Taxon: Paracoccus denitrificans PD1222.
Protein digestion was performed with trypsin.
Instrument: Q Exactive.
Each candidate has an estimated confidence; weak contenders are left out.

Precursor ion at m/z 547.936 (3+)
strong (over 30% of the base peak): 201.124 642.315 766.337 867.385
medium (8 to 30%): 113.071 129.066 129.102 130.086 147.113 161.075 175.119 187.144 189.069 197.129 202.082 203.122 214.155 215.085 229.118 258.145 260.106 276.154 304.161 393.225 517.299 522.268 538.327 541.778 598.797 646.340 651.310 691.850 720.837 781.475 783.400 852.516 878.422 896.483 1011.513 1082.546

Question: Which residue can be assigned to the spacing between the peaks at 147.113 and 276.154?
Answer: Difference 129.041, in line with glutamate (E) (residue mass 129.043).

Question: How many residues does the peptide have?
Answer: The peptide is 15 residues long.

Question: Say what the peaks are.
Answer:
y1 +K: 147.113
y2 +E: 276.154
y4 +LQ: 517.299
y5 +E: 646.340
y6 +H: 783.400
y7 +L: 896.483
y8 +D: 1011.513
y9 +A: 1082.546
y9²⁺: 541.778
y10²⁺ +N: 598.797
y11²⁺ +S: 642.315
y12²⁺ +V: 691.850
b2 +AG: 129.066
b3 +M: 260.106
y1-H2O: 129.102
y1-NH3: 130.086
y2-H2O: 258.145

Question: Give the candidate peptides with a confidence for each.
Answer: AGMVSNADLHELQEK (0.99)
Another precursor seems to contribute: DLTDEEAFR/2 at m/z 548.25, with y1 175.119, b2 229.118, y3 393.225, y4 522.268, y5 651.310, y6 766.337, y7 867.385